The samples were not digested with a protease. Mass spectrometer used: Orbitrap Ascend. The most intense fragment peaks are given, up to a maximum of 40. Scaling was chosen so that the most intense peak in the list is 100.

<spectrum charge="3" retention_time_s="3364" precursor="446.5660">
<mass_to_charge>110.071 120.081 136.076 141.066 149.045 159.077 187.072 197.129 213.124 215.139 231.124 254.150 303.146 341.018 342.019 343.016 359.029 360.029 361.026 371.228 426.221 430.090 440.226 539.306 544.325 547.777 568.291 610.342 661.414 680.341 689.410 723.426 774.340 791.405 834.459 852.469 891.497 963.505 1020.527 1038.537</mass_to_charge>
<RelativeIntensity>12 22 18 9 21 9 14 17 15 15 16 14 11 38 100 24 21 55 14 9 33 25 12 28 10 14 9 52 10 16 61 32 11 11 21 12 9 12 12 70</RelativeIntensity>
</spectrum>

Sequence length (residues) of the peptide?
12 residues long.

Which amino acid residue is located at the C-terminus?
Arginine, R.

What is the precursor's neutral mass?
In daltons, 1336.676, from (m/z − 1.00728) × 3.

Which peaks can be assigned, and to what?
[(110.071, "H immonium"), (159.077, "a2+"), (187.072, "b2+"), (426.221, "y3+"), (539.306, "y4+"), (610.342, "y5+"), (723.426, "y6+"), (834.459, "y7-H2O+"), (852.469, "y7+"), (963.505, "y8-H2O+"), (1020.527, "y9-H2O+"), (1038.537, "y9+")]

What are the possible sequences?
{"EGIGEELAIHNR": "99%"}

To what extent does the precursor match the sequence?
Theoretical m/z = 446.5651, thus error = +2.0 ppm.

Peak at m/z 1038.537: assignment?
m/z 1038.537 is y9+: the last 9 residues (GEELAIHNR), charge 1+.

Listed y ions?
y3, y4, y5, y6, y7 and y9.